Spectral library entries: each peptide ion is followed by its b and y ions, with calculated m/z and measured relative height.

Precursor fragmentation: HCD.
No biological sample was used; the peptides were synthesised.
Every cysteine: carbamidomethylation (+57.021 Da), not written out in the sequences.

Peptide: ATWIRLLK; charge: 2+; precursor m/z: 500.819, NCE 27
147.113 (410) [y1]
173.092 (300) [b2]
260.197 (90) [y2]
314.682 (30) [b5++]
359.171 (60) [b3]
371.224 (60) [b6++]
373.281 (50) [y3]
414.776 (999) [y6++]
427.766 (30) [b7++]
465.300 (639) [y7++]
472.255 (20) [b4]
529.382 (250) [y4]
628.357 (120) [b5]
642.466 (509) [y5]
741.441 (260) [b6]
828.545 (869) [y6]
854.525 (579) [b7]
929.593 (50) [y7]

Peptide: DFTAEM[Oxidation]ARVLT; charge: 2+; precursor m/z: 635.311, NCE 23
120.066 (220) [y1]
233.150 (460) [y2]
263.103 (529) [b2]
332.218 (90) [y3]
364.150 (460) [b3]
435.187 (120) [b4]
453.739 (70) [y8++]
469.705 (480) [b8++]
488.319 (210) [y4]
504.263 (589) [y9++]
519.240 (999) [b9++]
559.356 (280) [y5]
564.230 (100) [b5]
575.782 (589) [b10++]
577.797 (30) [y10++]
706.392 (290) [y6]
711.265 (70) [b6]
782.303 (70) [b7]
835.434 (480) [y7]
906.471 (480) [y8]
938.404 (270) [b8]
1007.519 (390) [y9]
1037.472 (829) [b9]
1150.556 (140) [b10]

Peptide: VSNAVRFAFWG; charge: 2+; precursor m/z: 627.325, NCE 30
187.108 (120) [b2]
262.119 (360) [y2]
301.151 (50) [b3]
372.188 (60) [b4]
409.187 (40) [y3]
423.235 (30) [b8++]
496.769 (30) [b9++]
589.809 (70) [b10++]
774.426 (40) [b7]
783.394 (110) [y6]
845.463 (270) [b8]
882.462 (190) [y7]
953.499 (140) [y8]
992.531 (999) [b9]
1067.542 (200) [y9]
1154.574 (170) [y10]

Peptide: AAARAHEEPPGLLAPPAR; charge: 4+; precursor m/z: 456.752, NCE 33
172.108 (40) [y3++]
175.119 (130) [y1]
220.634 (340) [y4++]
221.132 (80) [b5++]
246.156 (20) [y2]
343.209 (340) [y3]
354.183 (30) [b7++]
370.220 (20) [b4]
418.704 (60) [b8++]
440.262 (999) [y4]
441.257 (260) [b5]
467.230 (470) [b9++]
511.299 (320) [y5]
515.757 (40) [b10++]
544.268 (799) [b11++]
578.316 (80) [b6]
600.810 (420) [b12++]
624.383 (60) [y6]
657.352 (60) [b13++]
707.358 (70) [b7]
741.397 (130) [b15++]
836.401 (460) [b8]
933.454 (30) [b9]
1087.528 (40) [b11]
1200.612 (20) [b12]

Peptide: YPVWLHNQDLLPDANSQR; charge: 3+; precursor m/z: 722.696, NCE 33
175.119 (30) [y1]
261.123 (80) [b2]
303.178 (20) [y2]
360.192 (40) [b3]
390.210 (20) [y3]
394.188 (280) [y7++]
450.730 (20) [y8++]
455.732 (10) [b7++]
504.252 (40) [y4]
519.761 (20) [b8++]
546.271 (20) [b4]
575.290 (310) [y5]
577.275 (410) [b9++]
633.817 (30) [b10++]
659.355 (10) [b5]
690.317 (150) [y6]
754.366 (20) [y13++]
787.369 (999) [y7]
796.414 (30) [b6]
900.453 (100) [y8]
910.457 (20) [b7]
1013.537 (30) [y9]
1128.564 (20) [y10]
1153.542 (90) [b9]
1266.627 (60) [b10]
1370.666 (10) [y12]
1379.711 (20) [b11]